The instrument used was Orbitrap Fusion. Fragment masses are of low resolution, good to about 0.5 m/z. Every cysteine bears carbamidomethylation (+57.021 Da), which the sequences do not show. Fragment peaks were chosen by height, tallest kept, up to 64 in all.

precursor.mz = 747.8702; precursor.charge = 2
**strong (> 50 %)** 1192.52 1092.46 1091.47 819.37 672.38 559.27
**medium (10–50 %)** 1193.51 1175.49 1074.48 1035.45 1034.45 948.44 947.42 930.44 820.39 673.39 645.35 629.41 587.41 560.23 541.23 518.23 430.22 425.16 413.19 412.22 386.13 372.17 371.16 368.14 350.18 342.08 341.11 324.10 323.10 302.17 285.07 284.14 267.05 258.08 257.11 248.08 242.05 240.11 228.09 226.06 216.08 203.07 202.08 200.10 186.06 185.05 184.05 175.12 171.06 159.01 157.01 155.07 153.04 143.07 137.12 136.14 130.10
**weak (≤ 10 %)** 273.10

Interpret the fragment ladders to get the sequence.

The precursor at m/z 747.8702 with charge 2+ has a neutral mass of 1493.726 Da.

y ions in order from the C-terminus, measured from water plus a proton (19.018):
y(n) 155.07: +136.05 = unidentified residues
y(n) 302.17: +147.10 = F
y(n) 430.22: +128.05 = K/Q
y(n) 559.27: +129.05 = E
y(n) 672.38: +113.11 = L/I
y(n) 819.37: +146.99 = F
y(n) 947.42: +128.05 = K/Q
y(n) 1034.45: +87.03 = S
y(n) 1091.47: +57.02 = G
y(n) 1192.52: +101.05 = T
Beyond the last y ion, up to the whole peptide (MH+): 302.21 = unidentified residues

Sequence with mass gaps: [gap 302.21]TGS(K/Q)FLE(K/Q)F[gap 136.05]. L = Leu or Ile.

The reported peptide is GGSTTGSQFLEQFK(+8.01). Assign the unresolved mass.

- GGST: calculated 302.123, observed 302.21
- K(+8.01): calculated 136.109, observed 136.05
The whole peptide comes to 1493.724 Da, against 1493.726 measured.

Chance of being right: 99%
Ions assigned: 137.12 [y1-H2O] | 155.07 [y1] | 184.05 [b3-H2O] | 202.08 [b3] | 284.14 [y2-H2O] | 285.07 [b4-H2O] | 302.17 [y2] | 386.13 [b5-H2O] | 412.22 [y3-H2O] | 430.22 [y3] | 541.23 [y4-H2O] | 559.27 [y4] | 560.23 [y4 isotope] | 672.38 [y5] | 673.39 [y5 isotope] | 819.37 [y6] | 820.39 [y6 isotope] | 930.44 [y7-NH3] | 947.42 [y7] | 948.44 [y7 isotope] | 1034.45 [y8] | 1035.45 [y8 isotope] | 1074.48 [y9-NH3] | 1091.47 [y9] | 1092.46 [y9 isotope] | 1175.49 [b12-H2O or y10-NH3] | 1192.52 [y10]